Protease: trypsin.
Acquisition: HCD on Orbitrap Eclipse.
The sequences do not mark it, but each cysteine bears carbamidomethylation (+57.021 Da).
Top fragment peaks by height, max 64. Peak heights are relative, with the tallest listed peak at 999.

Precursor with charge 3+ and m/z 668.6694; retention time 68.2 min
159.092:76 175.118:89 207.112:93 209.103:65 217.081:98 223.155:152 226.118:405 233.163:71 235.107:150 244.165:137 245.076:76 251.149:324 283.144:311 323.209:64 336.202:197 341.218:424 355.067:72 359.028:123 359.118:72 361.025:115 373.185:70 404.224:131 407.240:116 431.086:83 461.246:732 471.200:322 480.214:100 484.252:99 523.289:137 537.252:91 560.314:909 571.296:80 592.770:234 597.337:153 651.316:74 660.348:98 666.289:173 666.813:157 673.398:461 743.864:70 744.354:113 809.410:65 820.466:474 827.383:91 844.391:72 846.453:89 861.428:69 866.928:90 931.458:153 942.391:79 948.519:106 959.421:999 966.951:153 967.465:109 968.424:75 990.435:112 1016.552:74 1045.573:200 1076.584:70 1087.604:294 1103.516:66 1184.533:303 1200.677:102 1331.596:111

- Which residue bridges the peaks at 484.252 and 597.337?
  The separation is 113.085, consistent with leucine or isoleucine (L/I) at residue mass 113.084.

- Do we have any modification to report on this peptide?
  No, there is none to report.

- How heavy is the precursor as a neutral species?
  By the relation M = (m/z − 1.00728) × 3, M is 2002.986 Da.

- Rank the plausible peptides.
  RPTEICSDPQFIVGGATR
ID confidence: near certain

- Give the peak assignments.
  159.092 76 ?
175.118 89 y1
207.112 93 ?
209.103 65 ?
217.081 98 ?
223.155 152 ?
226.118 405 int(PQ)
233.163 71 ?
235.107 150 ?
244.165 137 ?
245.076 76 ?
251.149 324 ?
283.144 311 ?
323.209 64 ?
336.202 197 ?
341.218 424 ?
355.067 72 ?
359.028 123 ?
359.118 72 ?
361.025 115 ?
373.185 70 int(PQF)
404.224 131 y4
407.240 116 ?
431.086 83 ?
461.246 732 y5
471.200 322 ?
480.214 100 b8++
484.252 99 b4
523.289 137 y10++
537.252 91 ?
560.314 909 y6
571.296 80 ?
592.770 234 b10++
597.337 153 b5
651.316 74 ?
660.348 98 ?
666.289 173 ?
666.813 157 ?
673.398 461 y7
743.864 70 ?
744.354 113 ?
809.410 65 ?
820.466 474 y8
827.383 91 ?
844.391 72 b7
846.453 89 ?
861.428 69 ?
866.928 90 ?
931.458 153 ?
942.391 79 b8-NH3
948.519 106 y9
959.421 999 b8
966.951 153 ?
967.465 109 ?
968.424 75 ?
990.435 112 ?
1016.552 74 ?
1045.573 200 y10
1076.584 70 ?
1087.604 294 ?
1103.516 66 ?
1184.533 303 b10
1200.677 102 ?
1331.596 111 b11

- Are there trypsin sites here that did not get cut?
  It has none.

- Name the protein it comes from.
  Calpain-2 catalytic subunit (Capn2, A0A8C2N0P3), residues 77 to 94.